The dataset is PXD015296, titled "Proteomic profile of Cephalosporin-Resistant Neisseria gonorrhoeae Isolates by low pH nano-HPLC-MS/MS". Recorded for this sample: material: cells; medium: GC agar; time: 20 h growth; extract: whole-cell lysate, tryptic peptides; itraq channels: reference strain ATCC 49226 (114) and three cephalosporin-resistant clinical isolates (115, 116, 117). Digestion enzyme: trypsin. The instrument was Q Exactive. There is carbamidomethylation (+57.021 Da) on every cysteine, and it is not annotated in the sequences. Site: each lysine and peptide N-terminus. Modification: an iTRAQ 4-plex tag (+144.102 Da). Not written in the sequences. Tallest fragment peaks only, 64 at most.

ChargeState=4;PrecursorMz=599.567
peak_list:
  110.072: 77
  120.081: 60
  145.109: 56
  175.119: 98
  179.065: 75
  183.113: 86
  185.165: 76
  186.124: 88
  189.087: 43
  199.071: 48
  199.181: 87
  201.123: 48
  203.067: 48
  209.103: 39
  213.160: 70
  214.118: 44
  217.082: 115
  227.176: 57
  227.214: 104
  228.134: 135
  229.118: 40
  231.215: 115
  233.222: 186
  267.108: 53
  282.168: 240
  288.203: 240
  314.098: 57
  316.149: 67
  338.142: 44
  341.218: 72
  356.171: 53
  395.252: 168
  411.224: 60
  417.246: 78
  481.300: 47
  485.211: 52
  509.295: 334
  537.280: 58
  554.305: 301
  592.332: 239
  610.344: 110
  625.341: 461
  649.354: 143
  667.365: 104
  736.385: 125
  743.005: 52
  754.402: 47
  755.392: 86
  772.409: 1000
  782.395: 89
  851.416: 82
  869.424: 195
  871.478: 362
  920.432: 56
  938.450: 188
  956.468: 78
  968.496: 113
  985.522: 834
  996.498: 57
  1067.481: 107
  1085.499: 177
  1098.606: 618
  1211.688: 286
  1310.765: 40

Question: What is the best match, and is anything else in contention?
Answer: HINTGSDSEVLLNVFAHELR
Match confidence: 99%
Competing matches: none in contention

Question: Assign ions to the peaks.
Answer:
Imm-H	110.072
Imm-F	120.081
intact tag	145.109
y1	175.119
int. VL-CO	185.165
int. NV-CO	186.124
int. SE-CO	189.087
int. SE-H2O	199.071
int. LL-CO	199.181
int. EV-CO	201.123
int. SD	203.067
int. AH	209.103
int. VL	213.160
int. NV	214.118
int. SE	217.082
int. LL	227.176
int. IN	228.134
int. EV	229.118
int. HE	267.108
b1	282.168
y2	288.203
int. SEV	316.149
int. LLN	341.218
int. FAH	356.171
b2	395.252
y3	417.246
a3	481.300
int. FAHE	485.211
b3	509.295
y4-NH3	537.280
y4	554.305
b4-H2O	592.332
b4	610.344
y5	625.341
b5-H2O	649.354
b5	667.365
b6-H2O	736.385
b6	754.402
y6	772.409
b7-H2O	851.416
b7	869.424
y7	871.478
b8-H2O	938.450
y8-NH3	968.496
y8	985.522
b9-H2O	1067.481
b9	1085.499
y9	1098.606
y10	1211.688
y11	1310.765